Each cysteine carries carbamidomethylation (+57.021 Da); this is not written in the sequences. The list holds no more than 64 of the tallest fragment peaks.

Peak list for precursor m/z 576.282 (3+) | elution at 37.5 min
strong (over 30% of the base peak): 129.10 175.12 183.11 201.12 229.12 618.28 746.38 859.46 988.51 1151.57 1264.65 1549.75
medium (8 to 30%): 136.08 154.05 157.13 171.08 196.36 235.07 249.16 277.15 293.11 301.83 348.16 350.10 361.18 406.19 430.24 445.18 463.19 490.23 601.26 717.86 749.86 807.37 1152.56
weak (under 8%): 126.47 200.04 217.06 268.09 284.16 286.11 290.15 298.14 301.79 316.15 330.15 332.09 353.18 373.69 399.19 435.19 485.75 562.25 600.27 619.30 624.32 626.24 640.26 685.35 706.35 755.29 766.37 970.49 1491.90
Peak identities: 175.12 is y1, 290.15 is y2, 361.18 is y3, 490.23 is y4, 618.28 is y5, 746.38 is y6, 373.69 is y6++, 859.46 is y7, 430.24 is y7++, 988.51 is y8, 1151.57 is y9, 1264.65 is y10, 706.35 is y11++, 749.86 is y12++, 807.37 is y13++, 229.12 is b2, 316.15 is b3, 463.19 is b4, 600.27 is y5-H2O, 601.26 is y5-NH3, 970.49 is y8-H2O, 485.75 is y8-H2O++, 624.32 is y10-NH3++, 717.86 is y12-CH4SO++, 1549.75 is y13-CH4SO, 298.14 is b3-H2O, 399.19 is b4-CH4SO, 445.18 is b4-H2O, 201.12 is a2, 435.19 is a4, 217.06 is int SM[Oxidation]-H2O, 235.07 is int SM[Oxidation], 249.16 is int LY-CO, 277.15 is int LY, 293.11 is int YE, 330.15 is int SM[Oxidation]L-H2O, 332.09 is int DSM[Oxidation]-H2O, 348.16 is int SM[Oxidation]L, 350.10 is int DSM[Oxidation], 406.19 is int LYE, 136.08 is imm Y
Matches: {"LDSM[Oxidation]LYEIKQEADR": "near certain"}
PTMs: oxidation on M4; Formula: C73H119N19O27S; Calculated monoisotopic mass: 1725.8244 Da; Backbone bonds with an ion: 13 of 13; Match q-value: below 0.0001; From protein: DNA ligase (SMACR_00082, A0A8S8ZKB7); Location: 693-706; Organism: Sordaria macrospora; Precursor neutral mass: 1725.824 Da; Order not shown by the fragments: none

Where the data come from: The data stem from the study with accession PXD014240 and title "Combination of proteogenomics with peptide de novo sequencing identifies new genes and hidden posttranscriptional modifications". The sample derives from Sordaria macrospora. Sample details: strain: R19027 (wild type); genotype: wild type; genome: PRJNA391581; material: mycelium; time: 7 days; medium: BMM liquid medium; method: trypsin digestion, pH 8. Digestion enzyme: trypsin.